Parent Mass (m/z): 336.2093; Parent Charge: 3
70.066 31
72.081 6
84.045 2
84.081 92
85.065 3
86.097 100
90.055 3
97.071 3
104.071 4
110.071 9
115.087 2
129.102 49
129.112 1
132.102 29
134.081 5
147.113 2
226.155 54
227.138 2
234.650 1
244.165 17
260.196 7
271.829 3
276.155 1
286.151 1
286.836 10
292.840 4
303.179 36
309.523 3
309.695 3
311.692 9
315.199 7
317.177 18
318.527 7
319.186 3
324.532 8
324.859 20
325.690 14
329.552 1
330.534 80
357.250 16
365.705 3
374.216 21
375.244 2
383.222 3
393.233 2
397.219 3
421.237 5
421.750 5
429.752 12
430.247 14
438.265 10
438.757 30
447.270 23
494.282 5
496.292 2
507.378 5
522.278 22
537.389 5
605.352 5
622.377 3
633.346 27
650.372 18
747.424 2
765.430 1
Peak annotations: {"y1 +L": 132.102, "y2 +K": 260.196, "y3 +P": 357.250, "y6²⁺ +RVH": 375.244, "b5": 650.372, "b5²⁺": 325.690, "b6 +P": 747.424, "b6²⁺": 374.216, "b7²⁺ +K": 438.265, "b3-NH3": 397.219, "b4-NH3": 496.292, "b5-NH3": 633.346, "b5-NH3²⁺": 317.177, "b6-NH3²⁺": 365.705, "b7-NH3²⁺": 429.752, "a5": 622.377, "p-NH3³⁺": 330.534, "internal PK": 226.155, "internal ER": 286.151, "internal RVH": 393.233, "internal ERVH": 522.278, "immonium P": 70.066, "immonium V": 72.081, "immonium E-H2O": 84.045, "immonium K-NH3": 84.081, "immonium L/I": 86.097, "immonium H": 110.071, "immonium R": 129.112}
Likeliest peptide: KERVHPKL (prob. 98%)
Monoisotopic mass: 1005.6083 Da; Precursor error: -2.3 ppm; Explained intensity: 65%; Bond coverage: 4 of 7; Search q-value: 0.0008; Protein match: DNA replication licensing factor MCM2 (MCM2, P49736); Position in protein: 728-735; Species: Homo sapiens

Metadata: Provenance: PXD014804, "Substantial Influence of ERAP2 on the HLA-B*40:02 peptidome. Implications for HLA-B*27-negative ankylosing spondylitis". In terms of species, the sample is from Homo sapiens. Was there a digestion step? No, the peptides were measured without protease treatment. Data were collected with HCD fragmentation on Q Exactive.